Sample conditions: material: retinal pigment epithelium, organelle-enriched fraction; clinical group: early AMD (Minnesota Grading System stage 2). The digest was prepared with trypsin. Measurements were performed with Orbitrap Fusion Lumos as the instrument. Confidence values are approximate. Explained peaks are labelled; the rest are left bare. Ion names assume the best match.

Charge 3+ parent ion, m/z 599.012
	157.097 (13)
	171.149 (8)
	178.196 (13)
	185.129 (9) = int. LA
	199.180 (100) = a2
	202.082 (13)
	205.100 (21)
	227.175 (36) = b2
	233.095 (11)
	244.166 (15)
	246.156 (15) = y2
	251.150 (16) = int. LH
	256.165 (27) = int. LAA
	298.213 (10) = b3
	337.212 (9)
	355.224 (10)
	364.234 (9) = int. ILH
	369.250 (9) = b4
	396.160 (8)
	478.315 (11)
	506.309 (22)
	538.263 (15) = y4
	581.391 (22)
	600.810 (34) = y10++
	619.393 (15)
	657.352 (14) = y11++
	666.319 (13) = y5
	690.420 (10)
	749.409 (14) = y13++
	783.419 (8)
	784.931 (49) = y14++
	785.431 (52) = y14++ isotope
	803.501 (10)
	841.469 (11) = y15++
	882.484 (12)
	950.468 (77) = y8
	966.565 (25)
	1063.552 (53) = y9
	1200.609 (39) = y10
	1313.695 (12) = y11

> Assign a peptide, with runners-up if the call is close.
LLAAILHLGNLQYEAR
Estimated confidence: near certain, 99%

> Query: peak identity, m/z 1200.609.
m/z 1200.609 corresponds to y10, i.e. the last 10 residues (HLGNLQYEAR), charge 1+.

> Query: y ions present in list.
y2, y4, y5, y8, y9, y10, y11, y13, y14 and y15.

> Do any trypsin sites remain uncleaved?
None present.